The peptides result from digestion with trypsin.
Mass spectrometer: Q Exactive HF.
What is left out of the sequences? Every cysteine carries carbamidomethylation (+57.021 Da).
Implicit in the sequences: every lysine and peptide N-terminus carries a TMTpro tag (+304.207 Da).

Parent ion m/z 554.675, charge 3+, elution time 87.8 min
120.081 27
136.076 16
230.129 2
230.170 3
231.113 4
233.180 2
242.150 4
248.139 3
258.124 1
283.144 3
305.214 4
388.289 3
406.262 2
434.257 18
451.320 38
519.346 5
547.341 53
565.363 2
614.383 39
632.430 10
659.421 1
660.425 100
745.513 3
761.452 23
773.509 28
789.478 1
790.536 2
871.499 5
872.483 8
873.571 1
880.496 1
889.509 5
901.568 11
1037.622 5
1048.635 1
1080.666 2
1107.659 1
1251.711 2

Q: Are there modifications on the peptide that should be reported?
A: No, none.

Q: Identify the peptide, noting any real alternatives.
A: ELLIQFYK
Match confidence: secure
Other contenders: none

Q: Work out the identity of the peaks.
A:
* 451.320 = y1
* 614.383 = y2
* 761.452 = y3
* 889.509 = y4
* 434.257 = b1
* 547.341 = b2
* 660.425 = b3
* 773.509 = b4
* 901.568 = b5
* 1048.635 = b6
* 871.499 = y4-18
* 872.483 = y4-17
* 406.262 = a1
* 519.346 = a2
* 632.430 = a3
* 745.513 = a4
* 873.571 = a5
* 242.150 = IQ internal
* 120.081 = imm F
* 136.076 = imm Y
* 305.214 = intact tag